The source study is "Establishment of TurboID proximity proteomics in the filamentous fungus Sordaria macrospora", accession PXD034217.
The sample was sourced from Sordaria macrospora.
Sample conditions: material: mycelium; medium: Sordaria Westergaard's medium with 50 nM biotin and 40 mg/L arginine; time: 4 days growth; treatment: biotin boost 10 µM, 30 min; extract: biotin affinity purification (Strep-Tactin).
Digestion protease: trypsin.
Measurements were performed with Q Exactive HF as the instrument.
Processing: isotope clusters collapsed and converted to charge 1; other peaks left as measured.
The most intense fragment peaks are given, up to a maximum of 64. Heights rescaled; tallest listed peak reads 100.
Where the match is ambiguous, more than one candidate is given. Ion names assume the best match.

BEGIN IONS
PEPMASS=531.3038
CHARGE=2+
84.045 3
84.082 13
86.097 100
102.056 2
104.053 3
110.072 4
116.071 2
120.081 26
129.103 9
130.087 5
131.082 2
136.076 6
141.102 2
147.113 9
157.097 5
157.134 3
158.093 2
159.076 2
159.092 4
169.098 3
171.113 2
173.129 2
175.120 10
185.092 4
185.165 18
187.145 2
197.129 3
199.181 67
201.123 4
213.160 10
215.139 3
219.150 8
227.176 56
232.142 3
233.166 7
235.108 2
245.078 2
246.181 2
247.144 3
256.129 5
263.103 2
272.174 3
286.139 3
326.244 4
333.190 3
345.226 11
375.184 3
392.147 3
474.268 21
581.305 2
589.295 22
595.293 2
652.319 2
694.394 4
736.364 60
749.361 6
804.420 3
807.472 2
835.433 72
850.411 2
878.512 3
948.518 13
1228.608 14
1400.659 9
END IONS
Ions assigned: imm(L/I) at 86.097, y_7 at 835.433, a_2 at 199.181, y_6 at 736.364, b_2 at 227.176, imm(F) at 120.081, y_5 at 589.295, y_4 at 474.268, internal LV-CO at 185.165, y_8 at 948.518, y_3 at 345.226, y_1 at 175.120, internal LV at 213.160, internal VF-CO at 219.150, b_3 at 326.244, internal FDE at 392.147, internal VF at 247.144, y_2 at 232.142, imm(E-H2O) at 84.045, internal FD at 263.103, imm(E) at 102.056, y_1-NH3 at 158.093, internal FD-CO at 235.108, internal DE at 245.078, internal LG at 171.113
Candidate: ILVFDELGR (99%)
Modified residues: none | Elemental formula: C49H80N12O14 | Mass error: +1.3 ppm | Intensity explained: 76% | Source protein: SLY1 protein (SMACR_07829, A0A8S8ZNL5) | Order not fixed by the main ion series: none